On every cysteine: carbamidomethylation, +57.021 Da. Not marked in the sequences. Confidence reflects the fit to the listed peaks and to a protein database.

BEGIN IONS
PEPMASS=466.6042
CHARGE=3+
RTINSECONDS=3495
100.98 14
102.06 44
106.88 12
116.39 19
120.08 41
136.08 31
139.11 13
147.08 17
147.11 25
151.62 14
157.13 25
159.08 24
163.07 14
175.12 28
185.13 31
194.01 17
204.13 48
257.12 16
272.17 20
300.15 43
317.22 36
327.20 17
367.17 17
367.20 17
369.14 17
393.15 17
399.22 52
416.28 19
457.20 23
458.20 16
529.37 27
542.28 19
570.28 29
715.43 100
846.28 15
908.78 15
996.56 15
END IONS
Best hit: IAAANEIGELVIGK (almost certain, 99%)
Modifications: none | Mass error: -1.3 ppm | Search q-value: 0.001 | Observed mass: 1396.791 Da
Annotation: 147.11 -> y1 | 204.13 -> y2 | 317.22 -> y3 | 416.28 -> y4 | 529.37 -> y5 | 715.43 -> y7 | 185.13 -> b2 | 327.20 -> b4 | 570.28 -> b6 | 157.13 -> a2 | 257.12 -> internal AAN | 300.15 -> internal EIG | 399.22 -> internal GELV | 102.06 -> immonium E

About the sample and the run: The sample was obtained from Actinia fragacea. SDT lysis with sonication (tissues homogenised), FASP with trypsin digestion, C18 desalting; nano-LC-MS/MS on PepMap C18 column, Q Exactive HF, positive mode, data-dependent top-15 acquisition. The sample: extract: SDT buffer protein extract, trypsin digest. Enzymatic digestion was performed using trypsin. These spectra were measured on Q Exactive HF.